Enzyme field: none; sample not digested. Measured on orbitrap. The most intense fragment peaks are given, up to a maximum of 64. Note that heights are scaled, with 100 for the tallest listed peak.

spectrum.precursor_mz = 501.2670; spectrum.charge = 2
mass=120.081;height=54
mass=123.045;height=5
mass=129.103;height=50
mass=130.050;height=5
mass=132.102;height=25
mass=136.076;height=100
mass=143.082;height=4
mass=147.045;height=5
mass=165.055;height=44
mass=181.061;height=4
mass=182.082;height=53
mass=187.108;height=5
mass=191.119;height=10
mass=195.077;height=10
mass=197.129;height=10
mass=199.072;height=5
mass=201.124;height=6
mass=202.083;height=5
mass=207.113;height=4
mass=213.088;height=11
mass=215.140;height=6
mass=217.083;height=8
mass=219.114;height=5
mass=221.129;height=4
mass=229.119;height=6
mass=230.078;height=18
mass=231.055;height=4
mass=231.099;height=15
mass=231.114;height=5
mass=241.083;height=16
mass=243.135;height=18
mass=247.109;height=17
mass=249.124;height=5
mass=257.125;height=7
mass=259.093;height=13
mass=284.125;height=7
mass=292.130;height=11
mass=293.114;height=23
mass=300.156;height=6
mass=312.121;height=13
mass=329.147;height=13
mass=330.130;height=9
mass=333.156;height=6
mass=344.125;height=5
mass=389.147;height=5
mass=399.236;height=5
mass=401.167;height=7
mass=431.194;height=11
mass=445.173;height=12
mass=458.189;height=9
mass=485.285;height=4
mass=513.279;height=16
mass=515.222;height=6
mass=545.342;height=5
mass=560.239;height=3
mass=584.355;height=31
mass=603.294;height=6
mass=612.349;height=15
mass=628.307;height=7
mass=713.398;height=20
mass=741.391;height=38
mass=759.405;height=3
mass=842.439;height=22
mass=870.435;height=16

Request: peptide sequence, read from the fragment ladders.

The neutral mass is 1000.519 Da for the 2+ precursor at m/z 501.2670.

y-ion series, C-terminus onward, starting at 19.018 (water plus a proton):
y1 132.102: +113.084 = L/I
y 603.294: +471.192 = an unread stretch
y 759.405: +156.111 = R
The last y ion falls 242.12 short of MH+, which corresponds to a mass that would fit E + L/I, or K + N

With a proton (1.007) as the starting point, the b ladder from the N-terminus reads:
b2 243.135: +242.128 = a mass that would fit E + L/I, or K + N
b3 399.236: +156.101 = R
b4 513.279: +114.043 = N
b5 612.349: +99.070 = V
b6 741.391: +129.042 = E
b7 870.435: +129.044 = E
Difference between MH+ less water and the last b ion: 113.08 = L/I

These singly charged ions give only part of the sequence: (242.128 Da)RNVEEL. L is written for L/I.

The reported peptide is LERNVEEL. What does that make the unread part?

242.128 = LE (calculated 242.127)
Peptide mass: 1000.519 Da (calculated).

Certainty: near certain
Labelled peaks:
- 132.102: y1
- 215.140: a2
- 243.135: b2
- 399.236: b3
- 485.285: a4
- 513.279: b4
- 584.355: a5
- 603.294: y5
- 612.349: b5
- 713.398: a6
- 741.391: b6
- 759.405: y6
- 842.439: a7
- 870.435: b7